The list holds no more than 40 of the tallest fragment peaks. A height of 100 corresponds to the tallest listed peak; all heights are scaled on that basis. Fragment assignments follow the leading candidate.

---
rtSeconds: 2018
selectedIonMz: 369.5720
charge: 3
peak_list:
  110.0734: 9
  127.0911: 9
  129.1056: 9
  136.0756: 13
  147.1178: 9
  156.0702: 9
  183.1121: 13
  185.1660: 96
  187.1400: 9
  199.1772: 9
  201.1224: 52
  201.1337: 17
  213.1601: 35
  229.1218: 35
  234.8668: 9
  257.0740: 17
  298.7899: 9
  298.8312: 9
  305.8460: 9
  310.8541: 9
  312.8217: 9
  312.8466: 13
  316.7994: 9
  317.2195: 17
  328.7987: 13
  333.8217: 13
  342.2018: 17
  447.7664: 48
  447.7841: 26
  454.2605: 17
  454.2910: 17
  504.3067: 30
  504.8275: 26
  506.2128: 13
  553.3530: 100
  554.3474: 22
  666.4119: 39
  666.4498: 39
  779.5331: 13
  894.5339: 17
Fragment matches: imm. H 110.07, y1-H2O 129.11, y1 147.12, a2 185.17, y2-NH3 201.12, b2 213.16, ID internal 229.12, y3 317.22, IDL internal 342.20, y8(2+) 447.77, y4 454.29, y9(2+) 504.31, y5 553.35, b5 554.35, y6 666.41, y7 779.53, y8 894.53
Peptide call: VIDLIVHVAK
Match confidence: 99%
Competing matches: -
Calculated monoisotopic mass: 1105.6859 Da; Precursor mass error: +7.4 ppm; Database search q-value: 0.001; Order taken from the database: V8-A9

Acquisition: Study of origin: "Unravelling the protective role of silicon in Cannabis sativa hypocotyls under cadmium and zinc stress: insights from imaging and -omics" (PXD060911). The sample was taken from Cannabis sativa. The sample: material: hypocotyl; treatment: control. Proteolysis: trypsin. MS instrument: TripleTOF 6600 | fragmentation: CID.